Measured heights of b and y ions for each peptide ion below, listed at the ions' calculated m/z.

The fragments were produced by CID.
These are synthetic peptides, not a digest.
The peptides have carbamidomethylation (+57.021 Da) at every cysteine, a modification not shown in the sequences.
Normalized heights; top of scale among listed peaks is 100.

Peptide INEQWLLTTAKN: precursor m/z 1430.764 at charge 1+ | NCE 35
534.288 : 24% y5
647.372 : 38% y6
671.315 : 16% b5
760.456 : 41% y7
784.399 : 100% b6
897.483 : 57% b7
946.536 : 52% y8
998.531 : 32% b8
1074.594 : 25% y9
1099.578 : 12% b9
1170.615 : 43% b10
1203.637 : 25% y10
1298.710 : 14% b11
1317.680 : 15% y11

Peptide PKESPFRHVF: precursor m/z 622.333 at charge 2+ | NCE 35
226.155 : 3% b2
355.198 : 6% b3
402.214 : 2% y3
442.230 : 3% b4
490.259 : 7% b8^2
509.759 : 2% y8^2
539.793 : 100% b9^2
558.315 : 3% y4
573.806 : 7% y9^2
705.383 : 2% y5
802.436 : 11% y6
842.452 : 3% b7
889.468 : 13% y7
979.511 : 3% b8
1018.510 : 14% y8

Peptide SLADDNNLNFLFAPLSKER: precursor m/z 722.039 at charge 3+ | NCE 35
272.160 : 4% b3
304.162 : 2% y2
387.187 : 3% b4
502.214 : 3% b5
604.345 : 2% y10^2
616.257 : 2% b6
632.373 : 2% y5
661.367 : 8% y11^2
729.425 : 1% y6
774.930 : 7% y13^2
831.952 : 18% y14^2
843.384 : 56% b8
889.465 : 15% y15^2
930.978 : 1% b17^2
946.979 : 28% y16^2
947.531 : 44% y8
982.497 : 100% y17^2
995.499 : 2% b18^2
1104.496 : 5% b10
1321.726 : 4% y11

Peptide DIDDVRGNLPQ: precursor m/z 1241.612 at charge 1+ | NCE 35
558.241 : 1% b5
684.379 : 2% y6
714.342 : 5% b6
783.447 : 100% y7
885.406 : 5% b8
898.474 : 34% y8
998.490 : 8% b9
1013.501 : 2% y9
1095.543 : 5% b10
1126.585 : 40% y10